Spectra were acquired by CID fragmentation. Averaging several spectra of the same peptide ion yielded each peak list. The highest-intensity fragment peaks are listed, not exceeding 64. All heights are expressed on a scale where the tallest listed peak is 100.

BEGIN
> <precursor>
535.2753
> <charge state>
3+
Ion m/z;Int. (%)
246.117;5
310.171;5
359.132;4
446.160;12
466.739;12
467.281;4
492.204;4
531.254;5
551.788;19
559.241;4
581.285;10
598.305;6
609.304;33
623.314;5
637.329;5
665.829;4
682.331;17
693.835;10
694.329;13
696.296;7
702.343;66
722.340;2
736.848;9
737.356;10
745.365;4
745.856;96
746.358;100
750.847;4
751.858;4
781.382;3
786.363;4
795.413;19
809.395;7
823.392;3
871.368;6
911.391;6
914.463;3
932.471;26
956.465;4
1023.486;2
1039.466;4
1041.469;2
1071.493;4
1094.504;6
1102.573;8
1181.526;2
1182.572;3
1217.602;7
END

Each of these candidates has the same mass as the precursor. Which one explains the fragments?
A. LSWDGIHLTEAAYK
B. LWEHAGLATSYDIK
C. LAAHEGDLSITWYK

Chosen: A (LSWDGIHLTEAAYK).

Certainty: very strong
Identified fragments: 310.171 y(2), 359.132 WDG internal, 446.160 SWDG internal, 466.739 y(8)²⁺, 531.254 a(5), 551.788 y(10)²⁺, 559.241 b(5), 581.285 y(5), 609.304 y(11)²⁺, 682.331 y(6), 693.835 y(12)-NH3²⁺, 694.329 y(12)-NH3²⁺ isotope, 702.343 y(12)²⁺, 736.848 y(13)-H2O²⁺, 737.356 y(13)-H2O²⁺ isotope, 745.856 y(13)²⁺, 746.358 y(13)²⁺ isotope, 795.413 y(7), 914.463 y(8)-H2O, 932.471 y(8), 1102.573 y(10), 1217.602 y(11)